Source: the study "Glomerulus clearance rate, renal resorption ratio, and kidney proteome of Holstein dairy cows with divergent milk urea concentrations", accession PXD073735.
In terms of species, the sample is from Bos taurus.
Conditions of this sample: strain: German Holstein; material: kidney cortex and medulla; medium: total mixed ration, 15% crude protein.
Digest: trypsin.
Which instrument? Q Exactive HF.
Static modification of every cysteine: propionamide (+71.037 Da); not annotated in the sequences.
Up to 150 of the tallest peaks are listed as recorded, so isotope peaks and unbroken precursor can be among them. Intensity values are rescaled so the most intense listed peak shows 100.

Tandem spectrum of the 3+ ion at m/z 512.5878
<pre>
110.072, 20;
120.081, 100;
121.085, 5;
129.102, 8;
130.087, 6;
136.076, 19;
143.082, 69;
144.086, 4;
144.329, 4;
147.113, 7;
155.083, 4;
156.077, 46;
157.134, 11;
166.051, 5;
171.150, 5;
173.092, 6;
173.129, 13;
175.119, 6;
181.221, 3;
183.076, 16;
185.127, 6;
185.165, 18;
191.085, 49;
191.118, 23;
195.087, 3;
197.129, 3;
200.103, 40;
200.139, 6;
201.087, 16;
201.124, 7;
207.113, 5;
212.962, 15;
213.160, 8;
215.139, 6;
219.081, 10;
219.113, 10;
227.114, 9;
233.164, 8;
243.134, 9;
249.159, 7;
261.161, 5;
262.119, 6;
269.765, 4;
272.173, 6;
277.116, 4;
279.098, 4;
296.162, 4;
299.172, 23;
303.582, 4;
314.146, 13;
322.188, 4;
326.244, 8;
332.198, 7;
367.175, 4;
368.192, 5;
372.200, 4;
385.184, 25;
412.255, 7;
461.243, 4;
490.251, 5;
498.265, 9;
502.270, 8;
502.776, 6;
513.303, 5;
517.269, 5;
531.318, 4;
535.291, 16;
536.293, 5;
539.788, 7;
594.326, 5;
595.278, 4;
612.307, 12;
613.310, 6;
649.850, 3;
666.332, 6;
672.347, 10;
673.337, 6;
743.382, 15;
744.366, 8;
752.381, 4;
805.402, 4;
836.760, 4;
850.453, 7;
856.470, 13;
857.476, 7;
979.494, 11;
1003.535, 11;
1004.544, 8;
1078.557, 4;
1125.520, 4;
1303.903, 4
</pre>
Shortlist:
#1 AQVIYDSFNLASAH	0.99
Chemical formula: C69H102N18O22 | Calculated mass: 1534.7416 Da | Error: -0.0 ppm | Intensity explained: 36% | Taxon: Bos taurus | Precursor neutral mass: 1534.742 Da | Specificity: one end was not made by the enzyme
Peak identities:
- y1 +H, 156.077
- y2 +A, 227.114
- y3 +S, 314.146
- y4 +A, 385.184
- y5 +L, 498.265
- y6 +N, 612.307
- b2 +AQ, 200.103
- b3 +V, 299.172
- b4 +I, 412.255
- y4-H2O, 367.175
- y6-NH3, 595.278
- b2-NH3, 183.076
- imm(H), 110.072
- imm(F), 120.081
- imm(Y), 136.076
- imm(F) 13C, 121.085
- y6 13C, 613.310